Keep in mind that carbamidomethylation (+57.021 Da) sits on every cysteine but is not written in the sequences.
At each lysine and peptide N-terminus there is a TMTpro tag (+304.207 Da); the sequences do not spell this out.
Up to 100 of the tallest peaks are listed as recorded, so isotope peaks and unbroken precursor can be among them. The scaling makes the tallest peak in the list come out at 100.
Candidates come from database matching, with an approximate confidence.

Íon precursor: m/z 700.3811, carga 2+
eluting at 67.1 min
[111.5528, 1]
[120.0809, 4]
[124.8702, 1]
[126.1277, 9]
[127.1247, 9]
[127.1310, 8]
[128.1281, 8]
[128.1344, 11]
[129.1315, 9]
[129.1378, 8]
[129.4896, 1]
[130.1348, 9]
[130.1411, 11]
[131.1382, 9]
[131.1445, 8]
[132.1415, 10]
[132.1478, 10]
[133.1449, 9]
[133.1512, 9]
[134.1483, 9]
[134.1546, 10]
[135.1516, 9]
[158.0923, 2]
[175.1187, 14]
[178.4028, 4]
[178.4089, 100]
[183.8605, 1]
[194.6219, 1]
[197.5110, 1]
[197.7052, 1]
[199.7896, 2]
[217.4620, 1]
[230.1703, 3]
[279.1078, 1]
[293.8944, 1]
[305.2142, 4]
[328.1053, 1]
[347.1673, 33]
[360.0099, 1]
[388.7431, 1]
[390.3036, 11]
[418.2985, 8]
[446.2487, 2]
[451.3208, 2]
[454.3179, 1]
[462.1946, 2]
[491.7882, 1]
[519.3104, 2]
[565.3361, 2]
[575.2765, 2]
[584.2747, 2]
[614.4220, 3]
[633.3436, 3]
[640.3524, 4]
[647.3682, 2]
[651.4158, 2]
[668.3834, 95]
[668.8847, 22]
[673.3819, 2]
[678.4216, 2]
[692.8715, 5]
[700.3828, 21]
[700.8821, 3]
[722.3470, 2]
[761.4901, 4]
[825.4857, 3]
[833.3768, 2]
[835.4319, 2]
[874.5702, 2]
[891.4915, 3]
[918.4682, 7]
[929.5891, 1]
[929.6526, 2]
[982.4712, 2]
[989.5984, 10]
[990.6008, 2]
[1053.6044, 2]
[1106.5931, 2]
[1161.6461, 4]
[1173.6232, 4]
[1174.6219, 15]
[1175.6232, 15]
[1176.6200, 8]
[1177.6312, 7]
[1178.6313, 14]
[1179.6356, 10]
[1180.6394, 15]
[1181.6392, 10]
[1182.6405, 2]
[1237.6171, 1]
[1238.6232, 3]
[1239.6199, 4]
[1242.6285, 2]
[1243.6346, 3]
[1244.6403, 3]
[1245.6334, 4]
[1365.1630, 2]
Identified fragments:
- 175.1187: y1 +R
- 347.1673: y3 +GD
- 462.1946: y4 +D
- 575.2765: y5 +I
- 722.3470: y6 +F
- 835.4319: y7 +L
- 982.4712: y8 +M[Oxidation]
- 418.2985: b1 +I
- 565.3361: b2 +M[Oxidation]
- 678.4216: b3 +L
- 825.4857: b4 +F
- 1053.6044: b6 +ID
- 158.0923: y1-NH3
- 918.4682: y8-CH4SO
- 614.4220: b3-CH4SO
- 761.4901: b4-CH4SO
- 874.5702: b5-CH4SO
- 989.5984: b6-CH4SO
- 1161.6461: b8-CH4SO
- 390.3036: a1
- 668.3834: prec-CH4SO 2+
- 700.3828: prec 2+
- 120.0809: F immonium
- 305.2142: cleaved tag
- 126.1277: tag reporter
- 127.1247: tag reporter
- 127.1310: tag reporter
- 128.1281: tag reporter
- 128.1344: tag reporter
- 129.1315: tag reporter
- 129.1378: tag reporter
- 130.1348: tag reporter
- 130.1411: tag reporter
- 131.1382: tag reporter
- 131.1445: tag reporter
- 132.1415: tag reporter
- 132.1478: tag reporter
- 133.1449: tag reporter
- 133.1512: tag reporter
- 134.1483: tag reporter
- 134.1546: tag reporter
- 135.1516: tag reporter
- 668.8847: prec-CH4SO 2+ isotope
- 700.8821: prec 2+ isotope
- 990.6008: b6-CH4SO isotope
Match: IM[Oxidation]LFIDGDR
Estimated confidence: very strong, 99%
Alternative assignments: none
Calculated monoisotopic mass: 1398.7502 Da; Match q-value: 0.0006; Source protein: Xaa-Pro aminopeptidase 1 (XPNPEP1, Q9NQW7); Precursor neutral mass: 1398.748 Da; Termini: one end was not made by the enzyme

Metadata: The sample was obtained from Homo sapiens. Sample details: strain: HCT116; material: cell lysate; extract: soluble fraction after 48-58 °C heat gradient; multiplexed treatments: water control, O-acetyl-ADP-ribose, ADP-ribose, nicotinamide, NAD, AMP (1 mM each). Proteins were cut into peptides with trypsin. Which instrument and fragmentation? Orbitrap Fusion Lumos and HCD.